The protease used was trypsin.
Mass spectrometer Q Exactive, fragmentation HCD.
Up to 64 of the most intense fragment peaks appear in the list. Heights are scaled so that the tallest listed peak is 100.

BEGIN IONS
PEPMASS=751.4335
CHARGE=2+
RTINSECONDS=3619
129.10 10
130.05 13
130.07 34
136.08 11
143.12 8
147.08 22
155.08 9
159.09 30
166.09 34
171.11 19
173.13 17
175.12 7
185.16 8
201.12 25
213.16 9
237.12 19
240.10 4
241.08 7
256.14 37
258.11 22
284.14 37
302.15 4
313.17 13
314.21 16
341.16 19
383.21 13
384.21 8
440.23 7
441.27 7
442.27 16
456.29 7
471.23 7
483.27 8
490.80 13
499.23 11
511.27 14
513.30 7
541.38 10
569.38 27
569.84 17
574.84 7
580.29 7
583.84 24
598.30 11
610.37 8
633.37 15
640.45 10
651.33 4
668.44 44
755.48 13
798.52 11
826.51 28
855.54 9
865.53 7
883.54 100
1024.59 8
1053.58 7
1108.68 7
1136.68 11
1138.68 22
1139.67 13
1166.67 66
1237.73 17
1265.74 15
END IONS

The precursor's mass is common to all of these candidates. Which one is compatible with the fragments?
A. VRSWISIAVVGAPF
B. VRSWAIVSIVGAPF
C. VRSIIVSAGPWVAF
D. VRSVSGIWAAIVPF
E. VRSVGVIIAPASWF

C. How many b and y ions match? 1 for A, 1 for B, 14 for C, 2 for D and 2 for E.

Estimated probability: 99%
Marked peaks: 143.12 int. VA-CO; 155.08 int. GP; 159.09 Imm-W; 166.09 y1+; 171.11 int. VA; 173.13 int. SI-CO; 185.16 int. IV-CO; 201.12 int. SI; 213.16 int. IV; 237.12 y2+; 256.14 int. PW-CO; 284.14 int. PW; 314.21 int. SII; 341.16 int. GPW; 383.21 int. PWV; 440.23 int. GPWV; 442.27 b9++; 456.29 b4+; 490.80 b10++; 541.38 a5+; 569.38 b5+; 574.84 b11-H2O++; 583.84 b11++; 633.37 b12++; 640.45 a6+; 668.44 b6+; 755.48 b7+; 798.52 a8+; 826.51 b8+; 855.54 a9+; 865.53 b9-H2O+; 883.54 b9+; 1138.68 a11+; 1166.67 b11+; 1265.74 b12+